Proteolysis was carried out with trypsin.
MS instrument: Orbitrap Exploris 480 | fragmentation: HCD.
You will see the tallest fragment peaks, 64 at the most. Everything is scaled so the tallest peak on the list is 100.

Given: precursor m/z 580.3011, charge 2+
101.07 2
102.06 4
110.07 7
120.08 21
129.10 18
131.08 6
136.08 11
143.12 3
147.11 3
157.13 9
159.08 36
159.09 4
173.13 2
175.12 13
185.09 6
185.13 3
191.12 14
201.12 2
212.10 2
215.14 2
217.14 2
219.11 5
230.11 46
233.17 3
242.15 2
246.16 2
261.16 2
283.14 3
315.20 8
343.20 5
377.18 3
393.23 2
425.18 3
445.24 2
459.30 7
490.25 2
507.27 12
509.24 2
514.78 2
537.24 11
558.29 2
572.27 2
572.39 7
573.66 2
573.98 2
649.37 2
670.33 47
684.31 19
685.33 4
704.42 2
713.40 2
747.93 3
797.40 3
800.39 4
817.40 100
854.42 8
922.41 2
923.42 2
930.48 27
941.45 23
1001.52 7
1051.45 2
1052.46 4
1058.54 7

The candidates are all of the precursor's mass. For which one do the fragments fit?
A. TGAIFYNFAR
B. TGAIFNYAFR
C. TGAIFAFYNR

Choice A, TGAIFYNFAR. Ion matches (b and y): 12 for A, 10 for B and 9 for C.

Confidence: confident, 99%
Identified fragments: 120.08 -> immonium F; 131.08 -> a2; 136.08 -> immonium Y; 157.13 -> internal AI-28; 159.08 -> b2; 175.12 -> y1; 185.13 -> internal AI; 191.12 -> internal FA-28; 212.10 -> b3-18; 219.11 -> internal FA; 230.11 -> b3; 233.17 -> internal IF-28; 242.15 -> internal GAI; 246.16 -> y2; 261.16 -> internal IF; 315.20 -> a4; 343.20 -> b4; 393.23 -> y3; 425.18 -> internal FYN; 490.25 -> y4-17; 507.27 -> y4; 670.33 -> y5; 817.40 -> y6; 930.48 -> y7; 1001.52 -> y8; 1058.54 -> y9